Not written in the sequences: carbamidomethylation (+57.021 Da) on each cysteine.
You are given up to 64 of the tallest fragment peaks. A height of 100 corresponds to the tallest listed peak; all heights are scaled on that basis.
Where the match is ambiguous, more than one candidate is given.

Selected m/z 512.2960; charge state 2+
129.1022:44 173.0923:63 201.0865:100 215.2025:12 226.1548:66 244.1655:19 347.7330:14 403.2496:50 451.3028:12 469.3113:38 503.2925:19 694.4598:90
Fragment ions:
ion	m/z
y2	244.17
y4	469.31
y6	694.46
y6++	347.73
b2	201.09
y1-H2O	129.10
y2-H2O	226.15
y4-H2O	451.30
y7-H2O++	403.25
a2	173.09
p-H2O++	503.29
Peptide matches: {"AEEPKPKPK": "99%"}
Elemental formula: C46H78N12O14
Theoretical neutral mass: 1022.5760 Da
Share of listed intensity explained: 98%
Bond coverage: 4 of 8
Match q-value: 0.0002
Protein: Stress-induced-phosphoprotein 1 (100119701, A0A7M7G5E0)
Protein's organism: Nasonia vitripennis
Order taken from the database: A1-E2, P4-K5, P6-K7, P8-K9

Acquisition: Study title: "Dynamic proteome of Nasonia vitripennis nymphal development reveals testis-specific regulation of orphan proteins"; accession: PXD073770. The sample was obtained from Nasonia vitripennis. Enzyme used for proteolysis: trypsin. Data were collected on Q Exactive HF.